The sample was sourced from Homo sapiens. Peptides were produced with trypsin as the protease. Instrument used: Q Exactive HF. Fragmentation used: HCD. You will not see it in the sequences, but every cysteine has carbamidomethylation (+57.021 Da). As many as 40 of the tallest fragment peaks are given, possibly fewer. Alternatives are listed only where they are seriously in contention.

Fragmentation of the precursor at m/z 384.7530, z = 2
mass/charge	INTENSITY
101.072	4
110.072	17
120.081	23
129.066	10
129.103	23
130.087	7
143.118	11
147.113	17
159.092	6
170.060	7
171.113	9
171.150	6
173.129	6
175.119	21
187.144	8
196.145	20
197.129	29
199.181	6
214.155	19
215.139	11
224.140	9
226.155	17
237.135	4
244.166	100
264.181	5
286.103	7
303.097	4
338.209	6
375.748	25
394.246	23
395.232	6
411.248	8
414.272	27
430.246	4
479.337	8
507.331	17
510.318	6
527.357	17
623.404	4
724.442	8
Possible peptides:
  QIIGIPK (0.99)
Chemical formula: C36H65N9O9
Theoretical neutral mass: 767.4905 Da
Error: +1.2 ppm
Share of listed intensity explained: 61%
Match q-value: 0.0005
Organism: Homo sapiens
Labelled peaks:
101.07  a1
129.10  y1-H2O
130.09  y1-NH3
143.12  int IG-CO
147.11  y1
171.11  int IG
214.16  a2
224.14  b2-H2O
226.16  y2-H2O
244.17  y2
264.18  y5++
338.21  b3-NH3
375.75  p-H2O++
394.25  b4-H2O
395.23  b4-NH3
414.27  y4
507.33  b5-H2O
527.36  y5